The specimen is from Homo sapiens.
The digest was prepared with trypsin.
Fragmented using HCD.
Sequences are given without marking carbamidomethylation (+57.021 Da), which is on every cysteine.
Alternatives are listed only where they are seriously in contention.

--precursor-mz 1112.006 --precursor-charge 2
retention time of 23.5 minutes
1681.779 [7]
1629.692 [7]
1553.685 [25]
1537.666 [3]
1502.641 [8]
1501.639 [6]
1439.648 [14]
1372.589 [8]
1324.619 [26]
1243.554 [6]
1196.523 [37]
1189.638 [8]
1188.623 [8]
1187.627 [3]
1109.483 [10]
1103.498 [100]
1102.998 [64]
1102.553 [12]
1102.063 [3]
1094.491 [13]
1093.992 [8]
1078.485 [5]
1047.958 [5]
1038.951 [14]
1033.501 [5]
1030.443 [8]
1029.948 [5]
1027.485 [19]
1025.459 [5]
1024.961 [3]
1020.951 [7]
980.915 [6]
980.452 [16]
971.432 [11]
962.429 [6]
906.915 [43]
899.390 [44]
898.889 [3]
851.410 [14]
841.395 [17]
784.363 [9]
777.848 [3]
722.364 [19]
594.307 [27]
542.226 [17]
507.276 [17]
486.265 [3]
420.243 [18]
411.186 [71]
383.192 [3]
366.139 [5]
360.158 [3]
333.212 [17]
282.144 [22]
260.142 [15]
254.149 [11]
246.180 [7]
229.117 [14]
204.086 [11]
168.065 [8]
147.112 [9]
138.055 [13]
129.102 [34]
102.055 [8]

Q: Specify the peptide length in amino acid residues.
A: The peptide is 20 residues long.

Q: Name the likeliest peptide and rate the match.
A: (pyro)-QAVEMKNDKSEEEQSSSSVK
Chance of being right: 0.99

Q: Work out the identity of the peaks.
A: 147.112 [y1], 246.180 [y2], 333.212 [y3], 420.243 [y4], 507.276 [y5], 594.307 [y6], 722.364 [y7], 851.410 [y8], 980.452 [y9], 1109.483 [y10], 1196.523 [y11], 1324.619 [y12], 1439.648 [y13], 1553.685 [y14], 1681.779 [y15], 841.395 [y15^2+], 906.915 [y16^2+], 971.432 [y17^2+], 282.144 [b3], 411.186 [b4], 542.226 [b5], 784.363 [b7], 899.390 [b8], 1027.485 [b9], 1243.554 [b11], 1372.589 [b12], 1501.639 [b13], 1629.692 [b14], 1038.951 [b19^2+], 129.102 [y1-H2O], 1029.948 [b19-H2O^2+], 1030.443 [b19-NH3^2+], 254.149 [a3], 383.192 [a4], 1102.998 [p-H2O^2+], 1103.498 [p-NH3^2+], 229.117 [internal-VE], 260.142 [internal-MK], 360.158 [internal-VEM], 486.265 [internal-KNDK], 102.055 [immonium E], 1502.641 [b13 13C]

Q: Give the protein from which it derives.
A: Heterogeneous nuclear ribonucleoproteins C1/C2 (HNRNPC, P07910), residues 224 to 243.

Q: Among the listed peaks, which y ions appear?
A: y1, y2, y3, y4, y5, y6, y7, y8, y9, y10, y11, y12, y13, y14, y15, y16 and y17.

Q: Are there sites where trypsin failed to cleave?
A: Uncut after K6 and K9; total 2.

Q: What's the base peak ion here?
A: For m/z 1103.498, the assignment is p-NH3^2+: the whole peptide after loss of ammonia.